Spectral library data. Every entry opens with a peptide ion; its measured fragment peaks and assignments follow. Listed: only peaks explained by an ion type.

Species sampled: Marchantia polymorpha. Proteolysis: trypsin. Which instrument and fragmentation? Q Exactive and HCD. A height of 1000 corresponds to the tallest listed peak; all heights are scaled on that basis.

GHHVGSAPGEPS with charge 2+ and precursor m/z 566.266
(106.05,31) <y1>;
(110.07,36) <immonium H>;
(155.08,30) <int(PG)>;
(159.08,24) <int(SA)>;
(185.09,39) <y2-H2O>;
(203.10,1000) <y2>;
(237.14,26) <int(HV)>;
(284.13,90) <int(PGE)>;
(314.14,75) <b3-H2O>;
(332.15,82) <b3>;
(431.22,68) <b4>;
(486.22,37) <y5>;
(557.26,29) <y6>;
(628.30,96) <b7-H2O>;
(646.31,144) <b7>;
(929.42,210) <b10>
Reliability: high

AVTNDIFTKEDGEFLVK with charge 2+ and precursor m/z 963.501
(120.08,784) <immonium F>;
(129.10,1000) <y1-H2O>;
(130.09,320) <y1-NH3>;
(143.12,534) <a2>;
(147.11,666) <y1>;
(171.11,426) <b2>;
(173.13,274) <int(VT-CO)>;
(201.12,394) <int(VT)>;
(216.10,244) <int(TN)>;
(229.16,271) <y2-NH3>;
(246.18,592) <y2>;
(272.16,260) <b3>;
(331.13,633) <int(TND)>;
(343.16,195) <int(NDI)>;
(501.23,559) <b5>;
(506.33,301) <y4>;
(614.31,245) <b6>;
(869.44,209) <y15-H2O++>;
(878.44,472) <y15++>;
(936.46,260) <y8>;
(954.99,306) <prec-NH3++>;
(1165.59,329) <y10>;
(1312.67,512) <y11>
Reliability: high

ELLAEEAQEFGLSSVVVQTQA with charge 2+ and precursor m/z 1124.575
(101.07,311) <immonium Q>;
(199.15,167) <int(VV)>;
(200.10,489) <y2-H2O>;
(201.09,566) <y2-NH3>;
(212.10,328) <int(QT-H2O)>;
(218.11,521) <y2>;
(228.13,396) <int(VQ)>;
(230.11,1000) <int(QT)>;
(243.13,354) <b2>;
(302.14,173) <y3-NH3>;
(314.17,145) <int(LAE)>;
(319.16,855) <y3>;
(329.18,211) <int(VQT)>;
(330.13,232) <int(AEE)>;
(338.21,144) <b3-H2O>;
(340.16,200) <int(QTQ-H2O)>;
(356.22,155) <b3>;
(358.17,199) <int(QTQ)>;
(429.21,542) <y4-H2O>;
(447.22,446) <y4>;
(457.24,144) <int(VQTQ)>;
(528.29,153) <y5-H2O>;
(538.29,207) <b5-H2O>;
(546.29,156) <y5>;
(556.30,256) <b5>;
(685.35,169) <b6>;
(756.38,177) <b7>;
(884.44,245) <b8>;
(1013.49,288) <b9>;
(1217.56,151) <b11>
Reliability: high